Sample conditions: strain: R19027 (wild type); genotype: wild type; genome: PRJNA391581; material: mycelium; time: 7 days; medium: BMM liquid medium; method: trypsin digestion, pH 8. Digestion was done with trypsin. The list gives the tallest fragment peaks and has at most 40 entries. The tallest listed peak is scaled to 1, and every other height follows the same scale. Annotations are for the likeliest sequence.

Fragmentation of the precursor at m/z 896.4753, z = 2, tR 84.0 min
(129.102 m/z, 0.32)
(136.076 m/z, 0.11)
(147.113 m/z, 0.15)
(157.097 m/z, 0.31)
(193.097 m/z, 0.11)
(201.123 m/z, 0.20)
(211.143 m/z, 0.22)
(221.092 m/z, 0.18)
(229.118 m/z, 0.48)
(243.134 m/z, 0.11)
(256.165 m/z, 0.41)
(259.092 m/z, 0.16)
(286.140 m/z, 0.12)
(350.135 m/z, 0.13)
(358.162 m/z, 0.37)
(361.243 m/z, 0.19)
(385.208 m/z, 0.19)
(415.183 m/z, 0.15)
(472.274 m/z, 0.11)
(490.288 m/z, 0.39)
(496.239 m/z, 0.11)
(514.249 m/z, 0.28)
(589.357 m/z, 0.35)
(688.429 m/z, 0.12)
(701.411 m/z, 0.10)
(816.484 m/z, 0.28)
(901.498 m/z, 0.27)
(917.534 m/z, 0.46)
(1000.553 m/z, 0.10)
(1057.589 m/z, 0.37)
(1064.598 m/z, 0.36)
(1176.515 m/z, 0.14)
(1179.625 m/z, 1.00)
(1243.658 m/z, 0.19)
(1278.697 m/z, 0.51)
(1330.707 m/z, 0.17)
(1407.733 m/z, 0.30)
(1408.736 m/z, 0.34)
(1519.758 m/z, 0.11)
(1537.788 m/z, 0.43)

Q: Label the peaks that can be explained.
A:
129.102  a2
147.113  y1
157.097  b2
201.123  internal VE-CO
229.118  internal VE
256.165  b3
259.092  internal EE
358.162  internal VEE
361.243  y3
385.208  b4
472.274  y4-H2O
490.288  y4
496.239  b5-H2O
514.249  b5
589.357  y5
688.429  y6
816.484  y7
917.534  y8
1064.598  y9
1179.625  y10
1278.697  y11
1407.733  y12
1408.736  y12 isotope
1519.758  y13-NH3

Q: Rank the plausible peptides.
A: GVVEEVDFTQVVETLK, confident

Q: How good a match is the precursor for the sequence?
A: Theoretical m/z 896.4724; mass error +3.3 ppm.

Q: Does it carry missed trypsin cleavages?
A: No site was missed.